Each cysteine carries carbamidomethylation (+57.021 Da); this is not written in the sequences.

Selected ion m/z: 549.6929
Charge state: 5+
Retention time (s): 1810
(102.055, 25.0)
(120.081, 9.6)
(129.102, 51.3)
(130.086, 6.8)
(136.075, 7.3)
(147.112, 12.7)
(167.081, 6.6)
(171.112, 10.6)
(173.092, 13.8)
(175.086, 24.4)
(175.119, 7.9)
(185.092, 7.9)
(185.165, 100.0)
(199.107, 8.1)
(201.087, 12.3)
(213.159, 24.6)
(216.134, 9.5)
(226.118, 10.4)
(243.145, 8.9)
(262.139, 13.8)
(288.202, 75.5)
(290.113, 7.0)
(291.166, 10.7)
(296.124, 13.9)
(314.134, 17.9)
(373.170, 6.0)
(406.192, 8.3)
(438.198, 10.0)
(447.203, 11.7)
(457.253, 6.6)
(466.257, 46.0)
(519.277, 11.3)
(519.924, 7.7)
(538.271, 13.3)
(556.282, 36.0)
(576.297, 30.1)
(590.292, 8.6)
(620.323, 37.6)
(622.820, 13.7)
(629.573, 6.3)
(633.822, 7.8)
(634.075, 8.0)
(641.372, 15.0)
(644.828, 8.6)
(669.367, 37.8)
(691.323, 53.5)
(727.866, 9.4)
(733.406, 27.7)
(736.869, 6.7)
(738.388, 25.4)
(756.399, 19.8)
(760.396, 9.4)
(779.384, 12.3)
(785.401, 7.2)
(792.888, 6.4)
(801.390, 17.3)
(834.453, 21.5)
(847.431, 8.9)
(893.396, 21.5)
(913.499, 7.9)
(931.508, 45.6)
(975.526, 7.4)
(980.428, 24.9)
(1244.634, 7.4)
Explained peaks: 147.11 -> y1+, 262.14 -> y2+, 519.28 -> y4+, 620.32 -> y5+, 733.41 -> y6+, 834.45 -> y7+, 931.51 -> y8+, 466.26 -> y8++, 1244.63 -> y11+, 622.82 -> y11++, 779.38 -> y14++, 519.92 -> y14+++, 213.16 -> b2+, 129.10 -> y1-H2O+, 130.09 -> y1-NH3+, 373.17 -> y3-H2O+, 913.50 -> y8-H2O+, 457.25 -> y8-H2O++, 185.17 -> a2+, 296.12 -> int. PSE-H2O, 314.13 -> int. PSE, 102.06 -> immonium E, 120.08 -> immonium F
ID: VIAENKFGLSKPSEPSEPTITKEDK
Chance of being right: 90%
Modified residues: none
Formula: C121H198N30O42
Precursor mass error: +0.0 ppm
Matched intensity: 45%
Backbone bonds with an ion: 10 of 24
Order taken from the database: V1-I2, A3-K11, P12-E14, P15-E17, K22-E23

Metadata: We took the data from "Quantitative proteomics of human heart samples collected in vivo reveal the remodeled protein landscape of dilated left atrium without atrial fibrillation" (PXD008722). Taxonomy: Homo sapiens. Experimental condition: material: right atrium biopsy; clinical group: mitral valve regurgitation; fraction: 12. The peptides come from proteins digested with trypsin. Tandem mass spectra were obtained on Q Exactive by means of HCD fragmentation.